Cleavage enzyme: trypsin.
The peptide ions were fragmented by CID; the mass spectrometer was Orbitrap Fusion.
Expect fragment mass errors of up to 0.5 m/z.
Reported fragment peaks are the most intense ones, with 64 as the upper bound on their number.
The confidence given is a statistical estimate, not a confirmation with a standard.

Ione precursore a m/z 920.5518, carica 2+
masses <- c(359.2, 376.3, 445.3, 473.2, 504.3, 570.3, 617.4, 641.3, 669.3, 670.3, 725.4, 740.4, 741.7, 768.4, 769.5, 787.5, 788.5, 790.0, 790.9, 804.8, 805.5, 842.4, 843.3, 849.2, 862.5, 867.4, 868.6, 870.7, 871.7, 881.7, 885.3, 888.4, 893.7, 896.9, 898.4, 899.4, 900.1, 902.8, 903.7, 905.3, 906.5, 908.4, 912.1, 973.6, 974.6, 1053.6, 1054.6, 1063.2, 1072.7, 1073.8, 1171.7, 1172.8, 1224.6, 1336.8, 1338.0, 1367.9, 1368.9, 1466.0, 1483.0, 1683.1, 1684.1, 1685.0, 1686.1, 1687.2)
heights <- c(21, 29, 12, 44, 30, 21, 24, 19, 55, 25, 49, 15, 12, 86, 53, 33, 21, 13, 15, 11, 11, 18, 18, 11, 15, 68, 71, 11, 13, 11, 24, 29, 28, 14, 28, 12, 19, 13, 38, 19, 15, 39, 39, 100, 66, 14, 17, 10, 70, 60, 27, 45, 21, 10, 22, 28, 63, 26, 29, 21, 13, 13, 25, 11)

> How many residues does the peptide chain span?
12 amino acid residues.

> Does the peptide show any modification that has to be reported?
Yes, modified as follows: a TMT 6/10/11-plex tag on the N-terminus, acetylation on K9 and a TMT 6/10/11-plex tag on K12.

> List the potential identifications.
[TMT6plex]-ENPVVVGEK[Acetyl]IQK[TMT6plex] (confident)

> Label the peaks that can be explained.
973.6 -> y(6), 768.4 -> b(5), 1072.7 -> y(7), 867.4 -> b(6), 974.6 -> y(6) iso1, 1073.8 -> y(7) iso1, 669.3 -> b(4), 769.5 -> b(5) iso1, 473.2 -> b(2), 787.5 -> y(4), 504.3 -> y(2), 376.3 -> y(1), 1367.9 -> y(10), 1171.7 -> y(8), 670.3 -> b(4) iso1, 617.4 -> y(3), 788.5 -> y(4) iso1, 359.2 -> b(1), 570.3 -> b(3), 641.3 -> a(4), 1054.6 -> y(7)-H2O, 740.4 -> a(5), 1053.6 -> b(8), 741.7 -> y(11)^2, 445.3 -> a(2), 1336.8 -> b(10)

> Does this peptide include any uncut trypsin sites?
Missed sites: 0.

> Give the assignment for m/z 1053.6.
The ion b(8) accounts for m/z 1053.6: the first 8 residues (ENPVVVGE), charge 1+.